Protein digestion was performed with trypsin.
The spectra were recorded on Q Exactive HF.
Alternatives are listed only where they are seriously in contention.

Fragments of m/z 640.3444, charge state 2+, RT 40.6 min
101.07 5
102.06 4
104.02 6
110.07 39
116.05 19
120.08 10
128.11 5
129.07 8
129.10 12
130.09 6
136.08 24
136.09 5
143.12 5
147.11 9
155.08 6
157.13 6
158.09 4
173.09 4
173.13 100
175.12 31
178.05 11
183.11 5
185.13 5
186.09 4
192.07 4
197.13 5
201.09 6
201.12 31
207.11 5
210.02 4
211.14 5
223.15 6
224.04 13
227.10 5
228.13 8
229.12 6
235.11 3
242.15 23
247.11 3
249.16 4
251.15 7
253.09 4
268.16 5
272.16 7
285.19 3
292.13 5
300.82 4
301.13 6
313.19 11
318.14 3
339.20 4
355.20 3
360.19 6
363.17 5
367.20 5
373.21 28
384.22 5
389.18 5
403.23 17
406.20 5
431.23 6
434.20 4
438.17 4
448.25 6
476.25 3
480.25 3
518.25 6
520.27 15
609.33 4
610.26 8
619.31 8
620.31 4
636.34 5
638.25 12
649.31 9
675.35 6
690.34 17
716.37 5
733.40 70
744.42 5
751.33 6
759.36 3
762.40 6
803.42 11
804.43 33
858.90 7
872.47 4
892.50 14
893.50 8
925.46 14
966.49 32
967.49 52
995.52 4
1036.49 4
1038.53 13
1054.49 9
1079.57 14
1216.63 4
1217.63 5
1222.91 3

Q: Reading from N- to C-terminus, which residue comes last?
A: Arginine, R.

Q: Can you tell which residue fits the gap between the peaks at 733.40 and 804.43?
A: Subtraction gives 71.03, which matches the residue mass of alanine (A) (71.04).

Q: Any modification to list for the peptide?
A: No modification to report.

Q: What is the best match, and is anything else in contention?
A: GALAYAPGVFASR (prob. 0.99)

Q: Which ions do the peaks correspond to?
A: {"y1": 175.12, "y4": 480.25, "y6": 636.34, "y7": 733.40, "y7^2+": 367.20, "y8": 804.43, "y9": 967.49, "y10": 1038.53, "b2": 129.07, "b3": 242.15, "b4": 313.19, "b5": 476.25, "y1-NH3": 158.09, "y7-NH3": 716.37, "a2": 101.07, "a4": 285.19, "a5": 448.25, "internal YAPG": 389.18, "imm. F": 120.08, "imm. Y": 136.08}
Probable second peptide in the scan: SLAENADHIYLATDLDR, charge 3, m/z 639.65; its peaks: b2 201.12, b3 272.16, y3 403.23, y4 518.25, y6 690.34, y7 803.42, y8 966.49, y9 1079.57, y10 1216.63